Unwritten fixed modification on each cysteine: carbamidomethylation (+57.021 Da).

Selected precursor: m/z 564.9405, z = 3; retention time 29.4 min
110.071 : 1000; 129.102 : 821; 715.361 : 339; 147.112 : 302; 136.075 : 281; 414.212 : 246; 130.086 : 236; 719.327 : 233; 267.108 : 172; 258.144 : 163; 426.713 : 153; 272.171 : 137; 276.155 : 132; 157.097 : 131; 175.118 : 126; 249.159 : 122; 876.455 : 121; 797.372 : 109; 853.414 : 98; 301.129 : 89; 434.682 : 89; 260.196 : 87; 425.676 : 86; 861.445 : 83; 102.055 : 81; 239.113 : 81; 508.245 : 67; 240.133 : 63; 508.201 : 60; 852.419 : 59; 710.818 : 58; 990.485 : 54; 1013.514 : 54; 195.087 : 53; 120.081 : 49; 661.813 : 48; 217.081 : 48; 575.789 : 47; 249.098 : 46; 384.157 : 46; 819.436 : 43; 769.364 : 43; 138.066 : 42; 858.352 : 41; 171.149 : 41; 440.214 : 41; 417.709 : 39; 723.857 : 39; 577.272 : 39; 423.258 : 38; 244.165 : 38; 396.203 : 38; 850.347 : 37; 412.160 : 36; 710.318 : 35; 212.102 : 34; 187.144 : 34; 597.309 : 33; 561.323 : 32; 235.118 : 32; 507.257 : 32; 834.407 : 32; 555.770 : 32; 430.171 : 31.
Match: VGVN(+0.98)GDHHGPGNQYLK
P(correct): 99%
Modifications: deamidation on N4 | Formula: C73H109N23O24 | Calculated mass: 1691.8016 Da | Matched intensity: 53% | Backbone bonds with an ion: 11 of 15 | Residues whose order the peaks leave open: G5-D6, P10-Q13
Explained peaks: y1 at 147.112, y2 at 260.196, y3 at 423.258, y7 at 819.436, y8 at 876.455, y9 at 1013.514, y9^2 at 507.257, y10^2 at 575.789, y12^2 at 661.813, y13^2 at 719.327, y15^2 at 797.372, b2 at 157.097, y1-NH3 at 130.086, y13-H2O^2 at 710.318, y13-NH3^2 at 710.818, a2 at 129.102, int HG at 195.087, int GPG at 212.102, Imm-H at 110.071, Imm-Y at 136.075

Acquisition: Source species: Homo sapiens. The sample: method: strong cation exchange fractionation; extract: strong cation exchange peptide fraction; fraction: SCX fraction X. Protein cleavage by trypsin. Precursors were fragmented using HCD.